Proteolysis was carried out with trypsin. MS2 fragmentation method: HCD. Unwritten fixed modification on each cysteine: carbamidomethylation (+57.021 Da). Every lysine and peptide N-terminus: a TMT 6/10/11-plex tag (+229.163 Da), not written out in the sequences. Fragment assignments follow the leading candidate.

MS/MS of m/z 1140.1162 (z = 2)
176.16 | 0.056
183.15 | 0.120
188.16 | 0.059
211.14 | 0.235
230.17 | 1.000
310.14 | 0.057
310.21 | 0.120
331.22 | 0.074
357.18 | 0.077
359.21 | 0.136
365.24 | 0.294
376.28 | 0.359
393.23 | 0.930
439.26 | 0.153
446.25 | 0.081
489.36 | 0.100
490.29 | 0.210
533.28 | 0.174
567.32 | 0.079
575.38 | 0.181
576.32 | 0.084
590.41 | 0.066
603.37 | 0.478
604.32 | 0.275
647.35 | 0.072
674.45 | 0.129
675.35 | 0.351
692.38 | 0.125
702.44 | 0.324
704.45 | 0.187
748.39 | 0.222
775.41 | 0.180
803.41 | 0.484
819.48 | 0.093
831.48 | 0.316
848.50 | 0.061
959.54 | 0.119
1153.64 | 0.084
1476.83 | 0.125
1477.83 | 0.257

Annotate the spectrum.
y1 +K (376.28); y2 +I (489.36); y3 +T (590.41); y4 +N (704.45); y5 +D (819.48); y12 (1476.83); b1 +E (359.21); b2 +S (446.25); b3 +S (533.28); b4 +A (604.32); b5 +A (675.35); b6 +Q (803.41); a1 (331.22); a4 (576.32); a5 (647.35); a6 (775.41); whole tag (230.17)

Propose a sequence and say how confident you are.
1. ESSAAQPGVAFSVDNTIK | confident, 99%

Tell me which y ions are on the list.
y1, y2, y3, y4, y5 and y12.

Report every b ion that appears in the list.
b1, b2, b3, b4, b5 and b6.